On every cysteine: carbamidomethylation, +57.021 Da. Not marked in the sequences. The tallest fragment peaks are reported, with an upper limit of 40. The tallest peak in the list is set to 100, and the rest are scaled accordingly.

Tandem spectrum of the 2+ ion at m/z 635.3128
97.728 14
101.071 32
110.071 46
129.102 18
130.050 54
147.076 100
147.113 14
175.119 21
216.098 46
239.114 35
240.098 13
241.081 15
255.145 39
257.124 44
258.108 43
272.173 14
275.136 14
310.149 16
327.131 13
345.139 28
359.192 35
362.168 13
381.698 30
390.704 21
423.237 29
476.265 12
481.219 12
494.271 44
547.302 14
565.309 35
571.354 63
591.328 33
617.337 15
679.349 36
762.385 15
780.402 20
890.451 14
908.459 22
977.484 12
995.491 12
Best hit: HTALAANTQSQQ, almost certain
Modified residues: none | Calculated monoisotopic mass: 1268.6109 Da | Matched intensity: 71% | Bonds covered: 10 of 11 | Protein: WD repeat-containing protein 7 (Wdr7, Q920I9) | Residues: 1280-1291 | Species: Mus musculus | Measured neutral mass: 1268.611 Da | Residues the ladder does not order: H1-T2
Annotation:
m/z 101.071: immonium Q
m/z 110.071: immonium H
m/z 130.050: y1-17
m/z 147.076: y1
m/z 216.098: int NT
m/z 239.114: b2
m/z 257.124: y2-18
m/z 258.108: y2-17
m/z 275.136: y2
m/z 310.149: b3
m/z 345.139: y3-17
m/z 362.168: y3
m/z 381.698: b8-18^2+
m/z 390.704: b8^2+
m/z 423.237: b4
m/z 476.265: b5-18
m/z 494.271: b5
m/z 547.302: b6-18
m/z 565.309: b6
m/z 679.349: b7
m/z 762.385: b8-18
m/z 780.402: b8
m/z 890.451: b9-18
m/z 908.459: b9
m/z 977.484: b10-18
m/z 995.491: b10

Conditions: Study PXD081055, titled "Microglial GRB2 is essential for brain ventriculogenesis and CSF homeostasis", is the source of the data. Sample origin: Mus musculus. Protease: trypsin. Fragmentation was carried out by HCD, with Q Exactive Plus as the instrument.